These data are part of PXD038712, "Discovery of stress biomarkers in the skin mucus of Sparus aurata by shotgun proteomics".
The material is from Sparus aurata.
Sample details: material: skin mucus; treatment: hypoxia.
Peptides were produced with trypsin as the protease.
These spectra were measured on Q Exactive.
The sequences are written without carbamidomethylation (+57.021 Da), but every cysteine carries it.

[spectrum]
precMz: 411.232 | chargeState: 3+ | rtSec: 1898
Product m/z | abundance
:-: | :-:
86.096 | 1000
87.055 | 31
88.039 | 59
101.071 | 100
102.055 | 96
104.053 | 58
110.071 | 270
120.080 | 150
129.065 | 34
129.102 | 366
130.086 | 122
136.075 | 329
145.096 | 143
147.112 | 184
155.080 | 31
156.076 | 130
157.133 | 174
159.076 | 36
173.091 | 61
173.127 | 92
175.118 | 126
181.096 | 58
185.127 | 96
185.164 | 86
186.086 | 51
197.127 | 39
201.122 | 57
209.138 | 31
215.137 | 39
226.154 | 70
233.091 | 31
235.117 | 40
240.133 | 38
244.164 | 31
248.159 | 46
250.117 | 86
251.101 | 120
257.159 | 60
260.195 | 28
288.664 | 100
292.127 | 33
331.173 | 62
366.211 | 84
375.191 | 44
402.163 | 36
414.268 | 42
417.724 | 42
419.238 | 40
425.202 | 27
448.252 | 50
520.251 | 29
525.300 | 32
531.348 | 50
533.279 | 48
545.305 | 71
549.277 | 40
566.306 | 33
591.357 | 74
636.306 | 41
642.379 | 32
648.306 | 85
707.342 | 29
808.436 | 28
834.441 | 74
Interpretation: LAGGVGGEPKPLH
Posterior probability: 90%
Not ruled out: nothing close
Modified residues: none | Molecular formula: C55H90N16O16 | Backbone bonds with an ion: 5 of 12 | Protein's organism: Sparus aurata | Precursor neutral mass: 1230.674 Da
Ions assigned:
86.096,L/I immonium
110.071,H immonium
157.133,a2
156.076,y1
102.055,E immonium
185.127,b2
366.211,y3
834.441,y8
591.357,y5
186.086,internal-AGG
417.724,y8^2